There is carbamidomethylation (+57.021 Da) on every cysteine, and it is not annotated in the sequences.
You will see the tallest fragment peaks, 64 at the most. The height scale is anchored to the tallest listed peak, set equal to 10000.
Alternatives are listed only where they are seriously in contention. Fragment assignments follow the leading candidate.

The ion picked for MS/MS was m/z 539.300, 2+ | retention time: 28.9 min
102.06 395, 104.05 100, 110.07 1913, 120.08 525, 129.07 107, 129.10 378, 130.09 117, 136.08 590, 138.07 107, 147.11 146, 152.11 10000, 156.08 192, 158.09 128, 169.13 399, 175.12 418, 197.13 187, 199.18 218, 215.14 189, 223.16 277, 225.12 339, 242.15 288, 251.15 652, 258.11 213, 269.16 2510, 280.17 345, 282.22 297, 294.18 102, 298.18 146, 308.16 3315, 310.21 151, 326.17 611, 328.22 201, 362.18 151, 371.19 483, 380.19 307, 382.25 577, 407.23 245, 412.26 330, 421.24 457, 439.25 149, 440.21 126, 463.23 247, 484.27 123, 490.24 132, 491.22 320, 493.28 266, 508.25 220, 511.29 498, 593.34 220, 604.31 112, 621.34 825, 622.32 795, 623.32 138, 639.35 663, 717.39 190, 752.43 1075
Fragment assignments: 102.06 is a1; 110.07 is Imm-H; 242.15 is int LQ; 251.15 is y2-H2O; 258.11 is int QE; 269.16 is y2; 282.22 is int K(+68.03)L-CO; 298.18 is a2; 308.16 is b2-H2O; 310.21 is int K(+68.03)L; 326.17 is b2; 362.18 is int ELH-H2O; 371.19 is int LQE; 380.19 is int ELH; 382.25 is y3; 421.24 is b3-H2O; 439.25 is b3; 484.27 is int LQEL; 493.28 is y4-H2O; 508.25 is int QELH; 511.29 is y4; 621.34 is y5-H2O; 622.32 is y5-NH3; 639.35 is y5; 752.43 is y6
Sequence: EK(+68.03)LQELHI (confident)
Elemental formula: C49H80N12O15
Calculated mass: 1076.5866 Da
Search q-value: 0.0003
From protein: S-ribosylhomocysteine lyase (luxS, Q8X902)
Position in protein: 164-171
Neutral mass: 1076.585 Da

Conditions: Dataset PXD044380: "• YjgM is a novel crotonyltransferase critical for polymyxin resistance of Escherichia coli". This sample is of Escherichia coli origin. Sample details: material: whole-cell protein; genotype: wild type; extract: crotonyl-lysine peptide enrichment. Cleaved with trypsin. Which instrument and fragmentation? Q Exactive and HCD.